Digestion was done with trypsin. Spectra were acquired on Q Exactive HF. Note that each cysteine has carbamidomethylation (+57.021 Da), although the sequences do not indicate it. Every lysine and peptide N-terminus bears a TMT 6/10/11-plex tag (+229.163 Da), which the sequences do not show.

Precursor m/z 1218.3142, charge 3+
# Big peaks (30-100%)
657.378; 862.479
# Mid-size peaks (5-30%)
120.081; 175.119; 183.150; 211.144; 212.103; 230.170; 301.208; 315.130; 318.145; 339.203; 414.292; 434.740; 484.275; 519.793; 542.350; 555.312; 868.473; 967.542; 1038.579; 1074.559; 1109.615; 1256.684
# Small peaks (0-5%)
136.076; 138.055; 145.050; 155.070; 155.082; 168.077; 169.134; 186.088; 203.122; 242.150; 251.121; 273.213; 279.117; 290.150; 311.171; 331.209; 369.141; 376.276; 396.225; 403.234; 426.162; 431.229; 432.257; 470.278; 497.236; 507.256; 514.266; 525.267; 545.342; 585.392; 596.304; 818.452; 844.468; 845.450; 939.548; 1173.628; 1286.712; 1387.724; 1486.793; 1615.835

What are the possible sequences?
ALQDPNVAAFMVEPIQGEAGVIVPDPGYLTGVR (99%)

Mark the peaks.
120.081 immonium F; 136.076 immonium Y; 155.082 internal PG; 175.119 y1; 183.150 internal PI-CO; 186.088 internal QG; 211.144 internal PI; 212.103 internal PN; 230.170 cleaved tag; 242.150 internal LQ; 251.121 internal FM-CO; 273.213 a1; 279.117 internal FM; 290.150 internal AAF; 301.208 b1; 311.171 internal PNV; 315.130 internal QGE; 318.145 internal PGY; 331.209 y3; 339.203 internal PIQ; 396.225 internal PIQG; 414.292 b2; 431.229 internal PGYL; 432.257 y4; 525.267 internal PIQGE; 542.350 b3; 545.342 y5; 596.304 internal PIQGEA; 657.378 b4; 844.468 y8-H2O; 845.450 y8-NH3; 862.479 y8; 868.473 b6; 939.548 a7; 967.542 b7; 1038.579 b8; 1074.559 y10; 1109.615 b9; 1173.628 y11; 1256.684 b10; 1286.712 y12; 1387.724 b11; 1486.793 b12; 1615.835 b13

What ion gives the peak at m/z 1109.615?
What appears at m/z 1109.615 is b9, namely the first 9 residues (ALQDPNVAA), charge 1+.

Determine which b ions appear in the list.
b1, b2, b3, b4, b6, b7, b8, b9, b10, b11, b12 and b13.

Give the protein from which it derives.
Ornithine aminotransferase, mitochondrial (Oat, P29758), residues 218 to 250.